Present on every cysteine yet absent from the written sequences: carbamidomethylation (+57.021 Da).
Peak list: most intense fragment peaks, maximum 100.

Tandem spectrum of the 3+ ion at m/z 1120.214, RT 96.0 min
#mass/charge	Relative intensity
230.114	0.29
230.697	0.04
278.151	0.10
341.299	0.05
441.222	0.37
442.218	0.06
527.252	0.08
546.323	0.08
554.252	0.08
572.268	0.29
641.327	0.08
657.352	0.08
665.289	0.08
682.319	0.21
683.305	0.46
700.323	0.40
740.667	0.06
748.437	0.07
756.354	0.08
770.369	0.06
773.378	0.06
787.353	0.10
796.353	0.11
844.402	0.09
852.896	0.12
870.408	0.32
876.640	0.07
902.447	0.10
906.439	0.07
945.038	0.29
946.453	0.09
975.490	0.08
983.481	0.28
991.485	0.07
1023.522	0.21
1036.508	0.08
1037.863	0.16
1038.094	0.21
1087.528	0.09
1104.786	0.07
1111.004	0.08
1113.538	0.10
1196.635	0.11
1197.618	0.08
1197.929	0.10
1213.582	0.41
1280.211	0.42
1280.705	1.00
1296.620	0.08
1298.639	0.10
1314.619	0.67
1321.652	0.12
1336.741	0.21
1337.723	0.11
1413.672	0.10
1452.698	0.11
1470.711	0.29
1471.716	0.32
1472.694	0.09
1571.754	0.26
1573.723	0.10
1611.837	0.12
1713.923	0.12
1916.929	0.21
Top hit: DGTANLQPQTLDTNGFLTGVTTELNDTVYMK isolated at M+1
Probability: 85%
Other candidates: -
Modifications: none
Calculated monoisotopic mass: 3356.6082 Da
Peak labels:
y11	1314.619
b7-NH3	683.305
y10	1213.582
b7	700.323
y3	441.222
y7	870.408
y13 isotope	1471.716
b6	572.268
internal QT	230.114
y13	1470.711
y8	983.481
y14	1571.754
b7-H2O	682.319
y13-H2O	1452.698
y2	278.151
y12	1413.672
y6	756.354
b6-H2O	554.252
y11-H2O	1296.620
y5	641.327

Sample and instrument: Organism(s): Homo sapiens. Recorded for this sample: strain: U2OS; treatment: hydroxyurea; time: 24 h; extract: His10-SUMO-2 conjugate purification (denaturing). Enzyme: trypsin. Fragment ions were generated by HCD.